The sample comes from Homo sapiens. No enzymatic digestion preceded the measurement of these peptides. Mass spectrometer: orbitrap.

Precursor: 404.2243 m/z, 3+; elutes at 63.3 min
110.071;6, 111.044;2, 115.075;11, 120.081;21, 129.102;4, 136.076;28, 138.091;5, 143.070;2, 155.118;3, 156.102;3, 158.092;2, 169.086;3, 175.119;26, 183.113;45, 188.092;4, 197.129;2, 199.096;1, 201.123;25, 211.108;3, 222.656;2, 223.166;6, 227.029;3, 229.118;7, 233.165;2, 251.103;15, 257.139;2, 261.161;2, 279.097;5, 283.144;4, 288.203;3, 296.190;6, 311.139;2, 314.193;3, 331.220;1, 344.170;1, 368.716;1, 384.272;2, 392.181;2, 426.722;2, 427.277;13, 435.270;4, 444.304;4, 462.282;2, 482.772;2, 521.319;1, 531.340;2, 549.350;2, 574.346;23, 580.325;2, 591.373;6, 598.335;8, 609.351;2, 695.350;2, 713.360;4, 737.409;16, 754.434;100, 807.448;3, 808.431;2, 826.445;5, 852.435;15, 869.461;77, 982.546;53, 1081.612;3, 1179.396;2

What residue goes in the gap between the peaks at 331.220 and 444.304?
Peak-to-peak difference 113.084; matches leucine or isoleucine (L/I), residue mass 113.084.

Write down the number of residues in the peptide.
9 amino acid residues.

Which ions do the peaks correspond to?
y1	175.119
y2	331.220
y3	444.304
y3^2	222.656
y4	591.373
y4^2	296.190
y5	754.434
y6	869.461
y7	982.546
y8	1081.612
b2	229.118
y1-NH3	158.092
y2-NH3	314.193
y3-NH3	427.277
y4-NH3	574.346
y5-NH3	737.409
y6-NH3	852.435
y6-NH3^2	426.722
y7-H2O^2	482.772
b2-H2O	211.108
a2	201.123
int. FL-CO	233.165
int. DY-CO	251.103
int. FL	261.161
int. DY	279.097
int. YF-CO	283.144
int. YF	311.139
int. LDY	392.181
int. YFLR	580.325
imm. F	120.081
imm. Y	136.076

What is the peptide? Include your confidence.
* EVLDYFLRR: 99%

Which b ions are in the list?
b2.

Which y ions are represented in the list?
y1, y2, y3, y4, y5, y6, y7 and y8.

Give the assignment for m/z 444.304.
That peak, m/z 444.304, is y3: the last 3 residues (LRR), charge 1+.